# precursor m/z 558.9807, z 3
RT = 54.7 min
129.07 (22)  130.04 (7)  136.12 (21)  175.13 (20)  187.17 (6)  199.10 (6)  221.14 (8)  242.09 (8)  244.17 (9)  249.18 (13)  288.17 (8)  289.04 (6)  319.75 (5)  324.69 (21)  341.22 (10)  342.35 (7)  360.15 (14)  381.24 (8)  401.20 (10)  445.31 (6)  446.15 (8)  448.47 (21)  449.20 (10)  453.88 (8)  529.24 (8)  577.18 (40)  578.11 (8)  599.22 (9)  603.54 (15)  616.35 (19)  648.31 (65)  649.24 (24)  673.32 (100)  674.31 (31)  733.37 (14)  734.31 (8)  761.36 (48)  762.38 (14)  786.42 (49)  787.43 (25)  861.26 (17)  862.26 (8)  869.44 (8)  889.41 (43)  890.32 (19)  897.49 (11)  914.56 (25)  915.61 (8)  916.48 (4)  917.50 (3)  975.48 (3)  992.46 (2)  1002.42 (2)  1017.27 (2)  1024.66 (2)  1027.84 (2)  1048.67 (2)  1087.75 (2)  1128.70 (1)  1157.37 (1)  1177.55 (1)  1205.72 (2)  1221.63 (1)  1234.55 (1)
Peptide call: RYQEALQLGSQLLR, almost certain, 99%
Molecular formula: C73H123N23O22 | Calculated monoisotopic mass: 1673.9213 Da | Error: -0.6 ppm | Matched intensity: 76% | Protein match: PCI domain-containing protein (psmd11.L, A0A974BWF1) | Location: 142-155 | Protein's organism: Xenopus laevis | Neutral mass: 1673.920 Da
Assignments: 175.13 y1; 288.17 y2; 401.20 y3; 529.24 y4; 616.35 y5; 673.32 y6; 786.42 y7; 914.56 y8; 577.18 b4; 648.31 b5; 324.69 b5++; 761.36 b6; 381.24 b6++; 889.41 b7; 445.31 b7++; 1002.42 b8; 599.22 y5-NH3; 897.49 y8-NH3; 129.07 a1; 733.37 a6; 449.20 y8-NH3++ or y8-H2O++; 136.12 imm(Y); 578.11 b4 M+1; 649.24 b5 M+1; 674.31 y6 M+1; 762.38 b6 M+1; 787.43 y7 M+1; 890.32 b7 M+1; 915.61 y8 M+1

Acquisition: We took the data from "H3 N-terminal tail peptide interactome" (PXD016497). Sample species: Xenopus laevis. Protease used: trypsin. The peptide ions were fragmented by HCD; the mass spectrometer was Orbitrap Fusion. Fragment tolerance: 0.5 m/z.